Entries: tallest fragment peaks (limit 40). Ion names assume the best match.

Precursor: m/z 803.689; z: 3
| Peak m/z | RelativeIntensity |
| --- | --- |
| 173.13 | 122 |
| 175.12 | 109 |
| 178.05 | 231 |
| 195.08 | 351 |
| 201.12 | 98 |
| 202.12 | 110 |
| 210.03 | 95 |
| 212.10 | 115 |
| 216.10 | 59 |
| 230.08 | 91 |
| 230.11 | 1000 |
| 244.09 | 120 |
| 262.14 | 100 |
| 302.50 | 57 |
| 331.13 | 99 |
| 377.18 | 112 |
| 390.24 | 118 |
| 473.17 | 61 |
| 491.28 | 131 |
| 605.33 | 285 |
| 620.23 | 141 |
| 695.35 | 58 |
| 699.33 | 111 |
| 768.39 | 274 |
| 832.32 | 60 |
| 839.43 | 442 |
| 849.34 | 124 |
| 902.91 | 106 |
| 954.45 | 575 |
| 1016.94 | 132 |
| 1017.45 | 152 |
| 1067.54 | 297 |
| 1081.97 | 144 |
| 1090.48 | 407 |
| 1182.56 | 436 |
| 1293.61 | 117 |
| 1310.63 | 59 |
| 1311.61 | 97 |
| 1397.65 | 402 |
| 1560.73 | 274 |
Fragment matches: 262.14: y2 +DK, 390.24: y3 +K, 491.28: y4 +T, 605.33: y5 +N, 768.39: y6 +Y, 839.43: y7 +A, 954.45: y8 +D, 1067.54: y9 +L, 1182.56: y10 +D, 1310.63: y11 +Q, 1397.65: y12 +S, 699.33: y12^2+, 1560.73: y13 +Y, 1016.94: y17^2+, 1090.48: y18^2+ +F, 230.11: b2 +TQ, 377.18: b3 +F, 849.34: b7, 1293.61: y11-NH3, 1081.97: y18-NH3^2+, 212.10: b2-H2O, 832.32: b7-NH3, 202.12: a2, 216.10: internal SQ, 230.08: internal N[Deamidated]N, 244.09: internal NE, 331.13: internal SQD, 473.17: internal N[Deamidated]NNE
Best candidate: TQFN[Deamidated]NNEYSQDLDAYNTKDK, 0.40; alternatively TQFNN[Deamidated]NEYSQDLDAYNTKDK, 0.35; alternatively TQFNNN[Deamidated]EYSQDLDAYNTKDK, 0.20
The site of the modification is ambiguous.
Taxon: Homo sapiens

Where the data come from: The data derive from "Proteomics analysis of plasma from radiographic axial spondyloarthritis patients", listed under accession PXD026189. organism=Homo sapiens. Sample conditions: material: depleted plasma; treatment: adalimumab; clinical group: axial spondyloarthritis, non-responder. Proteins were subjected to digestion with trypsin. The spectra were recorded on Q Exactive HF.